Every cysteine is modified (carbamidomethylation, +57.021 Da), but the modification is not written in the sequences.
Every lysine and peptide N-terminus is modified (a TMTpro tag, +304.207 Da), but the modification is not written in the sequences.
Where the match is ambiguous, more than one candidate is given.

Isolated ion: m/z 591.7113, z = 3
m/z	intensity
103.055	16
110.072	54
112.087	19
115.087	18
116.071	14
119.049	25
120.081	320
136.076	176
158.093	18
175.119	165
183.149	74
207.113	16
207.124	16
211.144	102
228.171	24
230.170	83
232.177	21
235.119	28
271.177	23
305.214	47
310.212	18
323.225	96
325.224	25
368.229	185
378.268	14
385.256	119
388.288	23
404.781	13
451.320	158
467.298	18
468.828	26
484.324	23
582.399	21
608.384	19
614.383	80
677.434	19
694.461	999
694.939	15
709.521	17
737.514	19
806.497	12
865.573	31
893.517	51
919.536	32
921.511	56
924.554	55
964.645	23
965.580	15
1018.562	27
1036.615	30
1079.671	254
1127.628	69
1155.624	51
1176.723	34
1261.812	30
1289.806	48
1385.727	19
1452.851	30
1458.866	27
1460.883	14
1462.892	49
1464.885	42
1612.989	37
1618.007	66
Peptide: KAGVDPLVPLR
Estimated confidence: almost certain
Theoretical neutral mass: 1772.1169 Da
Matched intensity: 55%
Bond coverage: 9 of 10
Protein: N-acetyl-D-glucosamine kinase (NAGK, Q9UJ70)
Residues: 59-69
Organism: Homo sapiens
Measured neutral mass: 1772.112 Da
Fragment ions: 694.46 [y6+] | 1079.67 [b5+] | 368.23 [y3-NH3+] | 175.12 [y1+] | 385.26 [y3+] | 211.14 [int PL] | 183.15 [int PL-CO] | 1289.81 [b7+] | 305.21 [whole tag] | 1176.72 [b6+] | 865.57 [b3+] | 1261.81 [a7+] | 1036.62 [y10+] | 484.32 [y4+] | 964.65 [b4+] | 271.18 [y2-NH3+] | 112.09 [imm. R-NH3] | 677.43 [y6-NH3+] | 737.51 [b1+] | 158.09 [y1-NH3+] | 467.30 [y4-NH3+] | 310.21 [int PLV] | 709.52 [a1+] | 965.58 [y9+] | 694.94 [b8++] | 404.78 [b2++]

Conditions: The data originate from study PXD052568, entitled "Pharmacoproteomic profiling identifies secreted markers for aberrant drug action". The biological source of the sample is Homo sapiens. Enzyme: trypsin.